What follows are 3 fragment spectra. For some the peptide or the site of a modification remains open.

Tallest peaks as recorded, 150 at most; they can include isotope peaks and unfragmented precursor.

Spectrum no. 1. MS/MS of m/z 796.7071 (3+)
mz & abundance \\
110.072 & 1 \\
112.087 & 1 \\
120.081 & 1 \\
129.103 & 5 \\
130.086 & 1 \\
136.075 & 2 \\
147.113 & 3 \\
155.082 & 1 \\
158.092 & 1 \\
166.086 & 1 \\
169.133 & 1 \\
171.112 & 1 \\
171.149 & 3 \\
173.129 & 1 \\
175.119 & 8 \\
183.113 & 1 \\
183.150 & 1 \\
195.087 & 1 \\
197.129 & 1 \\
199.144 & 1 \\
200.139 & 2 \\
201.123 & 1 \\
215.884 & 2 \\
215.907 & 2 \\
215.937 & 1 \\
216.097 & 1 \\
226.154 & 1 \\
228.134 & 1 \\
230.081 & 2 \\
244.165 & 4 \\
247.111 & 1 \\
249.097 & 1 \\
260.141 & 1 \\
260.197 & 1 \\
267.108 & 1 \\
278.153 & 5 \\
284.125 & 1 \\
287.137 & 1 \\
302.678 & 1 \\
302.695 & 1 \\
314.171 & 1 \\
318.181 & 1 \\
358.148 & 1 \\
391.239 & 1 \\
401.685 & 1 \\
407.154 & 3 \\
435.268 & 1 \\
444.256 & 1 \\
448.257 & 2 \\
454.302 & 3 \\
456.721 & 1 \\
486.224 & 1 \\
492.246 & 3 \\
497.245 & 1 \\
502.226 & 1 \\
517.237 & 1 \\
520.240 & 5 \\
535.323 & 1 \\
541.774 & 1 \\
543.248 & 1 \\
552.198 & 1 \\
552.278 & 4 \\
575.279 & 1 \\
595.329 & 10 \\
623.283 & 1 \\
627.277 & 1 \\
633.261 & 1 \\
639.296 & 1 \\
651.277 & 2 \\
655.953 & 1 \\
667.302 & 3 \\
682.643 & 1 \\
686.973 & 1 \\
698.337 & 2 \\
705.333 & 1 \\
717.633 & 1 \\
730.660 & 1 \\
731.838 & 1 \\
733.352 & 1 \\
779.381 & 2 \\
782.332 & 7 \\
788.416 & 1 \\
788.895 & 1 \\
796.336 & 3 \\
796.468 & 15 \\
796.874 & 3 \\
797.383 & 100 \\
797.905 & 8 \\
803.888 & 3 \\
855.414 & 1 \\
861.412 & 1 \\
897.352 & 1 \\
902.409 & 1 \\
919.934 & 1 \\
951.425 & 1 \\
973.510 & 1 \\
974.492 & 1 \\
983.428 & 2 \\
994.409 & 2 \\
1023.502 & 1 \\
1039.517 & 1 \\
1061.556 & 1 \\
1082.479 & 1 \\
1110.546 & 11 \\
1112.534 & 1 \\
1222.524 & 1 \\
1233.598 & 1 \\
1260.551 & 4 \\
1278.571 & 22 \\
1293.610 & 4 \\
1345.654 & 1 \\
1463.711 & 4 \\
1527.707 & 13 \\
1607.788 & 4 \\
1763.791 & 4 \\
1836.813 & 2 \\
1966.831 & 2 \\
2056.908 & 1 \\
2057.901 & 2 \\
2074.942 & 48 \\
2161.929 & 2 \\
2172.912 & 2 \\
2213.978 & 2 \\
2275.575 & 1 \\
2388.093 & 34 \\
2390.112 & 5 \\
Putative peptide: VVDPVDVDRDQRPN(deam)DDFTER
Certainty: firm, 99%
Next best: -
Error: +0.2 ppm
Explained intensity: 39%
Taxon: Brachypodium distachyon
Annotated peaks:
112.087: R-17 immonium
120.081: F immonium
158.092: y1-17
169.133: internal-PV-28
171.149: a2
175.119: y1
197.129: internal-PV
199.144: b2
287.137: y2-17
314.171: b3
497.245: internal-DQRP
552.278: y4
667.302: y5
730.660: y18^3+
782.332: y6
803.888: b14^2+
861.412: b15^2+
897.352: y7
994.409: y8
1110.546: b10
1260.551: y10-18
1278.571: y10
1763.791: y14
1836.813: b16
2056.908: y17-18
2057.901: y17-17
2074.942: y17
2213.978: b19
2388.093: precursor

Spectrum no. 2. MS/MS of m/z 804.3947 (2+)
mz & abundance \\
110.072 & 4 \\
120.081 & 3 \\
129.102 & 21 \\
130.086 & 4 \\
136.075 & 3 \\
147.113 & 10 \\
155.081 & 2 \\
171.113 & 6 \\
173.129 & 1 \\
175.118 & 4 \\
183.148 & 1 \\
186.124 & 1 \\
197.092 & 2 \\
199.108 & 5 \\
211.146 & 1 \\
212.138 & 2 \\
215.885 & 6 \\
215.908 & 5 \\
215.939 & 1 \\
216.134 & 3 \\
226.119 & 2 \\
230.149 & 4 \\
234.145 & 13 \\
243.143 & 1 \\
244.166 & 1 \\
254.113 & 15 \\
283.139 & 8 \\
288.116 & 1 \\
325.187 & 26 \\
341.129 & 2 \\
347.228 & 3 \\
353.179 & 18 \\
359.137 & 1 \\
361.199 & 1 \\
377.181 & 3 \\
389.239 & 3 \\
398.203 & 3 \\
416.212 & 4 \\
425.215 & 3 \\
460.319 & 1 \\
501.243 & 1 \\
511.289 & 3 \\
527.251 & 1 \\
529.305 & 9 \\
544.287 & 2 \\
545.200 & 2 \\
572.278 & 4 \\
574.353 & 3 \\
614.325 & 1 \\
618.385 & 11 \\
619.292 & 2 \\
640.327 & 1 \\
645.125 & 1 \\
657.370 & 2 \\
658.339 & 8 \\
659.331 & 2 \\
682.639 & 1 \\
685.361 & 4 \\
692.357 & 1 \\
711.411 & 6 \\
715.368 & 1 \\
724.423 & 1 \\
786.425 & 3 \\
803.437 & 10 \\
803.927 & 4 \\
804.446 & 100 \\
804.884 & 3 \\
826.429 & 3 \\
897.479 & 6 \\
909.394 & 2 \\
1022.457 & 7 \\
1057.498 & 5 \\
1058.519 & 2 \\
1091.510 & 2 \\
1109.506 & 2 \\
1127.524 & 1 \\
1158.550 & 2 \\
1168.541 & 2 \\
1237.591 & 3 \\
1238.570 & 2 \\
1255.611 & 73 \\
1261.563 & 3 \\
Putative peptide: VN(-nh3)GVPTC(cam)ADHNLLSK
Certainty: fair, 70%
Next best: -
Annotated peaks:
110.072: H immonium
129.102: y1-18
130.086: y1-17
147.113: y1
171.113: internal-PT-28
197.092: b2
199.108: internal-PT
216.134: y2-18
226.119: a3
234.145: y2
254.113: b3
325.187: a4
341.129: internal-PTC(cam)-18
347.228: y3
353.179: b4
359.137: internal-PTC(cam)
460.319: y4
545.200: internal-PTC(cam)AD
574.353: y5
619.292: y11-18^2+
711.411: y6
826.429: y7
897.479: y8
1057.498: y9
1158.550: y10
1237.591: y11-18
1238.570: y11-17
1255.611: y11
1261.563: b12

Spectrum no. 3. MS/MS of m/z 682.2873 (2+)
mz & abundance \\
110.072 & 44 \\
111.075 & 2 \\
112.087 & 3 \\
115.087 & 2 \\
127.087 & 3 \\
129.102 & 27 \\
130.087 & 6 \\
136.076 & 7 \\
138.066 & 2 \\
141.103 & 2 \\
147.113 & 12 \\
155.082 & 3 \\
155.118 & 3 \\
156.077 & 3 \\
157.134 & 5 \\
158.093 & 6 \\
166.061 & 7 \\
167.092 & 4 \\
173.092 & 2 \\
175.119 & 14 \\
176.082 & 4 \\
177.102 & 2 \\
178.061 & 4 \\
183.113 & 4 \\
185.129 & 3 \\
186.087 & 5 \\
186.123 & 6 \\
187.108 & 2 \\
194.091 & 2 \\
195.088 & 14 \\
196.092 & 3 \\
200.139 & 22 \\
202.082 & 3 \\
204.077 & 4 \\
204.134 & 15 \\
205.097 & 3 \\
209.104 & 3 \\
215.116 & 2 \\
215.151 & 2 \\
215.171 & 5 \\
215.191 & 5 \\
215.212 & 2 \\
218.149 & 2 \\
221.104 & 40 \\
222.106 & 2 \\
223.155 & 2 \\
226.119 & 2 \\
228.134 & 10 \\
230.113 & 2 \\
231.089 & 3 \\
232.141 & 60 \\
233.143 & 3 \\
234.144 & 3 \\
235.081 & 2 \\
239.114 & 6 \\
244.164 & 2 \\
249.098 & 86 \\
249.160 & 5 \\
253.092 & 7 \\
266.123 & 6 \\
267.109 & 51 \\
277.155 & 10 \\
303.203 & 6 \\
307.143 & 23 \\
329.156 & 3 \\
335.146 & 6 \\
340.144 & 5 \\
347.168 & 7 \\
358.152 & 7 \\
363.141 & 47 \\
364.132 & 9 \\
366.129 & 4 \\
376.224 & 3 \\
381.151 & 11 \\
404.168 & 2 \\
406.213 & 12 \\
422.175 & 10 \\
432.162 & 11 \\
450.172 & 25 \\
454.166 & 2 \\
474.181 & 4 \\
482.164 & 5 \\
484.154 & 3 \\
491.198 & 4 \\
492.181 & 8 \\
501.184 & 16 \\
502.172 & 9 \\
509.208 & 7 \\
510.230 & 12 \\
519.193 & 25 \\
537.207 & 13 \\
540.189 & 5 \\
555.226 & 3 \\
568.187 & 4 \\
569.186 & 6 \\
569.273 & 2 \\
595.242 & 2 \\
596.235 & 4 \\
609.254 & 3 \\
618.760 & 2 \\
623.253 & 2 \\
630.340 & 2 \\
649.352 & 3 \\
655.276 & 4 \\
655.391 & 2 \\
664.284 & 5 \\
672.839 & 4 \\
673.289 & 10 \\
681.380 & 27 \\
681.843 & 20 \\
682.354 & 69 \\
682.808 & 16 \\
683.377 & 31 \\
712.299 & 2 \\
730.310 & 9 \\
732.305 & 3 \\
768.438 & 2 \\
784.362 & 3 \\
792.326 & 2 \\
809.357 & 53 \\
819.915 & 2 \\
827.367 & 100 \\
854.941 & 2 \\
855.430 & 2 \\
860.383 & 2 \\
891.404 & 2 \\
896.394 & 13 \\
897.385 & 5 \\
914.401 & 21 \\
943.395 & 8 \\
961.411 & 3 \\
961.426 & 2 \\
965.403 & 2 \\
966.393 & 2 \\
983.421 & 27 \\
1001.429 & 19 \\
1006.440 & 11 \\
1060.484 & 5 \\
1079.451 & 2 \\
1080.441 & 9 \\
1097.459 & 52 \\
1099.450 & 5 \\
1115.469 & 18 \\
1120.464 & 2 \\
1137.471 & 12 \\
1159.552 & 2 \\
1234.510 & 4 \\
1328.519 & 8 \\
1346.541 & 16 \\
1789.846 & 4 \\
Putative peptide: EHNS(-h2o)SPGYYDGR
Certainty: good, 90%
Next best: -
Error: +0.8 ppm
Explained intensity: 51%
Annotated peaks:
110.072: H immonium
111.075: H immonium M+1
112.087: R-17 immonium
127.087: internal-PG-28
136.076: Y immonium
155.082: internal-PG
158.093: y1-17
175.119: y1
215.116: y2-17
232.141: y2
233.143: y2 M+1
239.114: a2
249.098: b2-18
267.109: b2
329.156: y3-18
347.168: y3
363.141: b3-18
381.151: b3
422.175: a4
432.162: b4-18
450.172: b4
509.208: b9^2+
510.230: y4
519.193: b5-18
537.207: b5
596.235: internal-PGYYD
609.254: y11-17^2+
655.276: y5-18
673.289: y5
712.299: y6-18
730.310: y6
809.357: y7-18
827.367: y7
896.394: y8-18
897.385: y8-17
914.401: y8
965.403: y9-18
966.393: y9-17
983.421: y9
1079.451: y10-18
1080.441: y10-17
1097.459: y10
1234.510: y11

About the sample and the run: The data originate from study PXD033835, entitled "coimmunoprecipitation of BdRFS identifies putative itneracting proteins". The sample was obtained from Brachypodium distachyon. Digestion was done with trypsin. Spectrometer: Q Exactive HF. Peaks come from MaxQuant's processed lists, in which most multiply charged fragments are given as 1+.